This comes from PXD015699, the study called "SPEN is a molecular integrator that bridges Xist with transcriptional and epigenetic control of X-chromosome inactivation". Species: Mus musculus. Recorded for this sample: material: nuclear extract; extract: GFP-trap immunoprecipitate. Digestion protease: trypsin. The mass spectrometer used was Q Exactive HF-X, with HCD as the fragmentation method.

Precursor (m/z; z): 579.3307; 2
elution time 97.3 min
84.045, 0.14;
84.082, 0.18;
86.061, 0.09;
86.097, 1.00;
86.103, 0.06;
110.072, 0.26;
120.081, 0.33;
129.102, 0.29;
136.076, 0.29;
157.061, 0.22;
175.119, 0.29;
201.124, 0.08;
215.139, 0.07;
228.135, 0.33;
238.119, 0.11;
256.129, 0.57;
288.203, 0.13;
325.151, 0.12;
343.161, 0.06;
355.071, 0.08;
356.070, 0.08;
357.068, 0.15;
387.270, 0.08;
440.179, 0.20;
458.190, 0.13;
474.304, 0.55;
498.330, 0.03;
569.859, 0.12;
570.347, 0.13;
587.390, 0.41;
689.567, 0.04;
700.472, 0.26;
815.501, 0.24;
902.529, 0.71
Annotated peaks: {"86.097": "immonium L/I", "902.529": "y8", "256.129": "b2", "474.304": "y4", "587.390": "y5", "228.135": "a2", "175.119": "y1", "700.472": "y6", "815.501": "y7", "157.061": "b1", "440.179": "b4-H2O", "84.045": "immonium Q-NH3", "288.203": "y2", "458.190": "b4", "325.151": "b3-H2O", "238.119": "b2-H2O", "387.270": "y3", "201.124": "internal IS", "343.161": "b3"}
Candidates, best first: {"[Formyl]-QVSDLISVLR": "90%"}
PTMs: formylation on the N-terminus; Monoisotopic mass: 1156.6452 Da; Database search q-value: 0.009; Observed mass: 1156.647 Da; Stretches of unproven order: none